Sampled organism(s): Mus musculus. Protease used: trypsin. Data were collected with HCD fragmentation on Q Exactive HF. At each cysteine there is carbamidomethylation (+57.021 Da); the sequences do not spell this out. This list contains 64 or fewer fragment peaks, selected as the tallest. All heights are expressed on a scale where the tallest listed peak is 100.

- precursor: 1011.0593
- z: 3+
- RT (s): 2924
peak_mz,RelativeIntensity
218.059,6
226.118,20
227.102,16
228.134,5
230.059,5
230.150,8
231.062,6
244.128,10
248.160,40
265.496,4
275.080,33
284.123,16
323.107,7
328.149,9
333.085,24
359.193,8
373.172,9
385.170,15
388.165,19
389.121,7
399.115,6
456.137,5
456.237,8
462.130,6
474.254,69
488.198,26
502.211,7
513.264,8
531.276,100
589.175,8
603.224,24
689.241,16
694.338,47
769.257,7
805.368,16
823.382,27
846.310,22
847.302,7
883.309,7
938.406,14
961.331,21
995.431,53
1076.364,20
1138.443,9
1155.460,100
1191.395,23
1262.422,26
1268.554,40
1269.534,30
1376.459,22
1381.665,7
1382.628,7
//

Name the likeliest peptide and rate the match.
1. DKEDDGGEDDDANCNLICGDEYGPETK (very strong, 99%)

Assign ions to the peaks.
CG internal (218.059), b2-H2O (226.118), b2-NH3 (227.102), NL internal (228.134), y2-H2O (230.150), DD internal (231.062), b2 (244.128), y2 (248.160), NC internal (275.080), GPE internal (284.123), PET internal (328.149), CGD internal (333.085), y3-H2O (359.193), b3 (373.172), GPET internal (385.170), CNL internal (388.165), NCN internal (389.121), CGDE internal (462.130), y4 (474.254), b4 (488.198), y5-H2O (513.264), y5 (531.276), b5 (603.224), y6 (694.338), y7-H2O (805.368), y7 (823.382), b8 (846.310), y8 (938.406), b9 (961.331), y9 (995.431), b10 (1076.364), y10-NH3 (1138.443), y10 (1155.460), b11 (1191.395), b12 (1262.422), y11 (1268.554), b13 (1376.459)